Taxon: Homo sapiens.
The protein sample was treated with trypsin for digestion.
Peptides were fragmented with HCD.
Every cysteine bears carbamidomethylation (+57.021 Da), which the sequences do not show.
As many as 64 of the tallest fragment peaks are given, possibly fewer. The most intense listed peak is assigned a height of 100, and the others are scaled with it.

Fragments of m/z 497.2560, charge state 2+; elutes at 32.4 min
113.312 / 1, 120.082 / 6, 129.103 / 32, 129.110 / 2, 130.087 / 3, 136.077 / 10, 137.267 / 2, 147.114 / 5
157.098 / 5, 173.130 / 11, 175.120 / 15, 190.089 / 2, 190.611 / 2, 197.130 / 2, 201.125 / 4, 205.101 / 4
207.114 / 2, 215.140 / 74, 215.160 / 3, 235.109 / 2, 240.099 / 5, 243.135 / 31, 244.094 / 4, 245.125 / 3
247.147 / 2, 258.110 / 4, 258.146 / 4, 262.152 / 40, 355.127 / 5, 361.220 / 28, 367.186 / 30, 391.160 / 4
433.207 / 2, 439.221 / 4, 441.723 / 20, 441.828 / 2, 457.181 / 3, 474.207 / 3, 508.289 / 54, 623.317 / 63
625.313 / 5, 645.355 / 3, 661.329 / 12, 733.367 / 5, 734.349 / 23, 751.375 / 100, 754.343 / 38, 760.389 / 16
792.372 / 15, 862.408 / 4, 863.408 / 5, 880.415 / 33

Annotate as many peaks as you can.
120.08 imm F
175.12 y1
215.14 a2
240.10 int. EQ-H2O
243.14 b2
244.09 int. QD
245.13 y2-NH3
247.15 int. FV
258.11 int. EQ
262.15 y2
361.22 y3
367.19 y6-H2O++
391.16 int. QDF
508.29 y4
623.32 y5
733.37 y6-H2O
734.35 y6-NH3
751.38 y6
862.41 y7-H2O
880.42 y7

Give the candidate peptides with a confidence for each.
LEQDFVSR
Posterior probability: 0.99

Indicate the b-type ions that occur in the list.
b2.